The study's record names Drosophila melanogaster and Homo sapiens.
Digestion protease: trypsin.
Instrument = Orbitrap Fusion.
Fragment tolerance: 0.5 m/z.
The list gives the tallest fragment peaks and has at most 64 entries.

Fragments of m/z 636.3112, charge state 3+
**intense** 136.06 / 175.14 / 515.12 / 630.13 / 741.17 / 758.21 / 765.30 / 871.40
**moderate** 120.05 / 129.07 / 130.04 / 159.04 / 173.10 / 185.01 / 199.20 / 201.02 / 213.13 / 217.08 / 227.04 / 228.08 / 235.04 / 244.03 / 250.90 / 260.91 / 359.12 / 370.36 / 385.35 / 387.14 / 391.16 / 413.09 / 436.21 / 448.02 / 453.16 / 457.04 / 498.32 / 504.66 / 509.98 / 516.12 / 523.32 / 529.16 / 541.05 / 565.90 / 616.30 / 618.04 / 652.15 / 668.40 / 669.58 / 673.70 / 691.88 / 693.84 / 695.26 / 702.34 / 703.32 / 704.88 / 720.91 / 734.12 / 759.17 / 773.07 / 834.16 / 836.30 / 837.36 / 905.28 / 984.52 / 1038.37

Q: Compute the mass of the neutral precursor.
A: 1905.912 Da, where the mass equals 3 times (m/z − 1.00728).

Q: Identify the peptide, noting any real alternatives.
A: MEYDLLASLIQDQPDR
Match confidence: secure

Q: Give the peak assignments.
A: [(758.21, "y6"), (630.13, "y5"), (871.40, "y7"), (515.12, "y4"), (175.14, "y1"), (765.30, "b6"), (136.06, "Y immonium"), (905.28, "b8-H2O"), (387.14, "y3"), (652.15, "b5"), (759.17, "y6 M+1"), (436.21, "y7++"), (260.91, "b2"), (984.52, "y8"), (516.12, "y4 M+1"), (453.16, "b8-H2O++"), (836.30, "b7")]

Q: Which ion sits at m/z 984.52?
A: m/z 984.52, ion y8, the last 8 residues (LIQDQPDR), charge 1+.